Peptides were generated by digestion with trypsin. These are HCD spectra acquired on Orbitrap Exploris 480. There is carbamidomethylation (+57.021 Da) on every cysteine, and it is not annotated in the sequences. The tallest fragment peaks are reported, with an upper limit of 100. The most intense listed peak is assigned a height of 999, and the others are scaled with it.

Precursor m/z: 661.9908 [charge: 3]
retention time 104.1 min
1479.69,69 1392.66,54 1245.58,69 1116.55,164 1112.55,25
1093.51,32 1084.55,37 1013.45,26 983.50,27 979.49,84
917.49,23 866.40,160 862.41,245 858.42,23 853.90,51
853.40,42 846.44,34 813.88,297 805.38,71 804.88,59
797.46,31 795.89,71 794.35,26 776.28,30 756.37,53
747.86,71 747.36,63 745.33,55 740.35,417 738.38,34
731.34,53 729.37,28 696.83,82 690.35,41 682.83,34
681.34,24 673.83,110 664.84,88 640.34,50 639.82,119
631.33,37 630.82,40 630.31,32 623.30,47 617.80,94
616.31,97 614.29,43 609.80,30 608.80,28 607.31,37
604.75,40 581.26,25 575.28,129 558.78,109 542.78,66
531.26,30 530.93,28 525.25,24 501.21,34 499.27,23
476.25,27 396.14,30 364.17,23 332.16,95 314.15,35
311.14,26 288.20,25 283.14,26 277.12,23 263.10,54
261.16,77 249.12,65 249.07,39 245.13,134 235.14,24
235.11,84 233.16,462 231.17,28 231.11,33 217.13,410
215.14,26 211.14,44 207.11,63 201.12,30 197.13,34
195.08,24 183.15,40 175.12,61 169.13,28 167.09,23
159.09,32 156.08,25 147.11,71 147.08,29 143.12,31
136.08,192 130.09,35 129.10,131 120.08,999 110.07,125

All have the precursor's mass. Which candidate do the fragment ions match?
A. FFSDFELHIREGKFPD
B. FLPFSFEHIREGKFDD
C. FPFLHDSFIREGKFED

Answer: B
Ion matches (b and y): 0 for A, 16 for B and 4 for C.

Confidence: high
Fragment annotation:
110.07: immonium H
120.08: immonium F
183.15: int. LP-CO
207.11: int. FS-CO
211.14: int. LP
217.13: int. PF-CO
233.16: a2
235.11: int. FS
245.13: int. PF
249.07: y2
249.12: int. FE-CO
261.16: b2
263.10: int. FD
277.12: int. FE
314.15: int. PFS-H2O
332.16: int. PFS
396.14: y3
501.21: int. SFEH
558.78: y9 2+
575.28: y14 3+
581.26: y5
614.29: y10-H2O 2+
623.30: y10 2+
696.83: y11 2+
731.34: y12-H2O 2+
740.35: y12 2+
745.33: int. PFSFEH
804.88: y13-H2O 2+
805.38: y13-H2O 2+ 13C
813.88: y13 2+
853.40: y14-H2O 2+
853.90: y14-NH3 2+
862.41: y14 2+
866.40: y7
979.49: y8
1116.55: y9
1245.58: y10
1392.66: y11
1479.69: y12